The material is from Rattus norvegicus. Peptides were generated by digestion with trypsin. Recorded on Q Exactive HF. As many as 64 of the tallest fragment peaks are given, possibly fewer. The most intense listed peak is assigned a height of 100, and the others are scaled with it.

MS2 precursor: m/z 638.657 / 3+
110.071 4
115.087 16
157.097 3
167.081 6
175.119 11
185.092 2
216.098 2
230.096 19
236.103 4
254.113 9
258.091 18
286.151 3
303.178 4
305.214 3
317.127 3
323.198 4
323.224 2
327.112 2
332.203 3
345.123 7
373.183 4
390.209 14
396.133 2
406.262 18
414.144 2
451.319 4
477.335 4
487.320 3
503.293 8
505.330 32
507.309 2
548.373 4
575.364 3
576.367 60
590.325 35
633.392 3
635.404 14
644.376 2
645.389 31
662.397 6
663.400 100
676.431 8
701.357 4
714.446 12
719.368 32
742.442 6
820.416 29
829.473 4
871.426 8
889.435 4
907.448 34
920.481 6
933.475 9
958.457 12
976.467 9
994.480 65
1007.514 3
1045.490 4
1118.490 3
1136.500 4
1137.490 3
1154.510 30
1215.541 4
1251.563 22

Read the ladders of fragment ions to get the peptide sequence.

The 3+ precursor ion, m/z 638.657, has neutral mass 1912.949 Da.

y series, reading in from the C-terminus, initial value water plus a proton (19.018):
y1 175.119: +156.101 = R
y2 303.178: +128.059 = Q
y3 390.209: +87.031 = S
y4 503.293: +113.084 = L/I
y5 590.325: +87.032 = S
y6 719.368: +129.043 = E
y7 820.416: +101.048 = T
y8 907.448: +87.032 = S
y9 994.480: +87.032 = S
y10 1154.510: +160.030 = C(+57.02)
y11 1251.563: +97.053 = P
From the last y ion up to MH+: 662.39 = a gap, not read here

b-ion series, N-terminus onward, starting at 1.007 (a proton):
b1 406.262: +405.255 = T with the terminal +304.21
b2 505.330: +99.068 = V
b3 576.367: +71.037 = A
b4 663.400: +87.033 = S
b6 920.481: +257.081 = a gap that may be C(+57.02) + P (this step gives no order)
b7 1007.514: +87.033 = S

Calculated mass 1912.948 Da; matched peptide (tmtpro)-TVASPC(cam)SSTESLSQR. Telling L from I takes more than these masses.

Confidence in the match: very strong, 99%
Assignments:
* 175.119 = y1
* 303.178 = y2
* 390.209 = y3
* 503.293 = y4
* 590.325 = y5
* 719.368 = y6
* 820.416 = y7
* 907.448 = y8
* 994.480 = y9
* 1154.510 = y10
* 1251.563 = y11
* 406.262 = b1
* 505.330 = b2
* 576.367 = b3
* 663.400 = b4
* 920.481 = b6
* 1007.514 = b7
* 286.151 = y2-NH3
* 373.183 = y3-NH3
* 701.357 = y6-H2O
* 889.435 = y8-H2O
* 976.467 = y9-H2O
* 1136.500 = y10-H2O
* 1137.490 = y10-NH3
* 487.320 = b2-H2O
* 645.389 = b4-H2O
* 742.442 = b5-H2O
* 477.335 = a2
* 548.373 = a3
* 635.404 = a4
* 157.097 = int(SP-CO)
* 167.081 = int(SP-H2O)
* 185.092 = int(SP)
* 216.098 = int(SQ)
* 230.096 = int(PC(cam)-CO)
* 258.091 = int(PC(cam))
* 327.112 = int(SPC(cam)-H2O)
* 345.123 = int(SPC(cam))
* 305.214 = cleaved tag